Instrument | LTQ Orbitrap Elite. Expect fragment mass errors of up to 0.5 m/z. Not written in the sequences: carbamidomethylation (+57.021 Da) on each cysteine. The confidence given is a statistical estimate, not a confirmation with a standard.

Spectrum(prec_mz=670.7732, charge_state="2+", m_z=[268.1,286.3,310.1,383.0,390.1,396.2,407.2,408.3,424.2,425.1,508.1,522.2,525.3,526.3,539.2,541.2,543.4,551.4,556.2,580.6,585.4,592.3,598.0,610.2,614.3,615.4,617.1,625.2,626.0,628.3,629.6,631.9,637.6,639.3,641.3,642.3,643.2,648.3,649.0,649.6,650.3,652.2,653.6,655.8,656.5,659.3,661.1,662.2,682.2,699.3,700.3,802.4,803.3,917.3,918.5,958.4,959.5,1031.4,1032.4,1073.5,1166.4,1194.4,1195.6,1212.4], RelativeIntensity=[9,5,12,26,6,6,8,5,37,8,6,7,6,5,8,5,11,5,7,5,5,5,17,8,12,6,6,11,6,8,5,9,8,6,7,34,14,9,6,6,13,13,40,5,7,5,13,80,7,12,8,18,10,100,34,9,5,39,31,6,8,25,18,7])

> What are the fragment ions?
- b7, 917.3
- precursor-H2O 2+, 662.2
- b8, 1031.4
- y3, 424.2
- b5, 642.3
- b7 iso1, 918.5
- b8 iso1, 1032.4
- b3, 383.0
- b9, 1194.4
- b6, 802.4
- b9 2+, 598.0
- b5 iso1, 643.2
- y5, 699.3
- a5, 614.3
- y2, 310.1
- b5-NH3, 625.2
- b4, 543.4
- b6 iso1, 803.3
- y7, 958.4
- b2, 268.1
- y3 iso1, 425.1
- y4, 539.2
- y3-NH3, 407.2
- a9, 1166.4
- y5-NH3, 682.2
- y4-NH3, 522.2
- y8, 1073.5
- b4-H2O, 525.3
- y7 iso1, 959.5

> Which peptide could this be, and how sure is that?
[Ammonia-loss]-QRDCVCDNYK
Probability correct: 99%

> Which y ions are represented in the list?
y2, y3, y4, y5, y7 and y8.

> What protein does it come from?
Epithelial cell adhesion molecule (Epcam, Q99JW5), residues 24 to 33.

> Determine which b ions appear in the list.
b2, b3, b4, b5, b6, b7, b8 and b9.

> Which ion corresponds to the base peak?
At m/z 917.3 the ion is b7, which denotes the first 7 residues (QRDCVCD), charge 1+.